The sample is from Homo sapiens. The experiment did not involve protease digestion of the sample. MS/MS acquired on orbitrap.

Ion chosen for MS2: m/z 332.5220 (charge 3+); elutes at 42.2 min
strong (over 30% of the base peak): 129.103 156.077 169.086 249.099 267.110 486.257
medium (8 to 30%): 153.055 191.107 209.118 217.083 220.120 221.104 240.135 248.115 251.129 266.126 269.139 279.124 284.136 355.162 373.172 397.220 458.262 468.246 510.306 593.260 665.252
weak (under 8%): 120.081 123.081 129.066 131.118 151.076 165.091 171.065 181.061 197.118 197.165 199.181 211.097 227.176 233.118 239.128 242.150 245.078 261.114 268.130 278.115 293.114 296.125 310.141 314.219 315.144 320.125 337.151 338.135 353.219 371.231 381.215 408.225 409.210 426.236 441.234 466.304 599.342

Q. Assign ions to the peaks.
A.
156.077,y1
217.083,a2
245.078,b2
266.126,y2-H2O
267.110,y2-NH3
284.136,y2
353.219,int EKI-H2O
355.162,b3-H2O
371.231,int EKI
373.172,b3
397.220,y3
458.262,a4
468.246,b4-H2O
486.257,b4
510.306,y4
599.342,b5

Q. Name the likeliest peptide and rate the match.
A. DEKILIQH - 99%

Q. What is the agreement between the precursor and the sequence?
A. Compared with the calculated m/z (332.5222), the error amounts to -0.6 ppm.

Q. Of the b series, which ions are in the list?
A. b2, b3, b4 and b5.